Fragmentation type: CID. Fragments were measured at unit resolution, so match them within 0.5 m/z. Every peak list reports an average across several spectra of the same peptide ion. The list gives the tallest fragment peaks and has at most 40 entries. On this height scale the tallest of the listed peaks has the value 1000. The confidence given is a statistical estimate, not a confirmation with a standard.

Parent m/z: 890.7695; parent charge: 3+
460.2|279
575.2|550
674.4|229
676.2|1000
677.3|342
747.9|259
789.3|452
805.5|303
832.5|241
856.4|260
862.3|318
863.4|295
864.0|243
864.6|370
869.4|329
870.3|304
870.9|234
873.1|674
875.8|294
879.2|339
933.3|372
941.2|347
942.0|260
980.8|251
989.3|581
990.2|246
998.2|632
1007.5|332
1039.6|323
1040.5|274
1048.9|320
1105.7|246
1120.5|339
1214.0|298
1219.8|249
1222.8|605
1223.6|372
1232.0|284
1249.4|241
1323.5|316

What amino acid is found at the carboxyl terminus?
Arginine (R)

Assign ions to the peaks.
y4 (460.2), y5 (575.2), b12^2 (674.4), y6 (676.2), y6+i (677.3), b13^2 (747.9), y7 (789.3), b14^2 (805.5), y15^2 (832.5), b15^2 (862.3), b17^2 (941.2), b18^2 (998.2), b9 (1007.5), b19-H2O^2 (1039.6), b19^2 (1048.9), b10 (1120.5), b22^2 (1219.8), y22^2 (1232.0), y12 (1323.5)

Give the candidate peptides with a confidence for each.
AHPDVFNILLQVM[+15.9949]DNGTLTDNNGR
Probability correct: 99%

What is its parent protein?
ATP-dependent Clp protease ATP-binding subunit ClpA (clpA, P0ABH9), residues 569 to 592.

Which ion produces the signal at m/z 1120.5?
m/z 1120.5: b10, the first 10 residues (AHPDVFNILL), charge 1+.

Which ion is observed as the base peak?
m/z 676.2 = y6; the last 6 residues (TDNNGR), charge 1+.

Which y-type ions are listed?
y4, y5, y6, y7, y12, y15 and y22.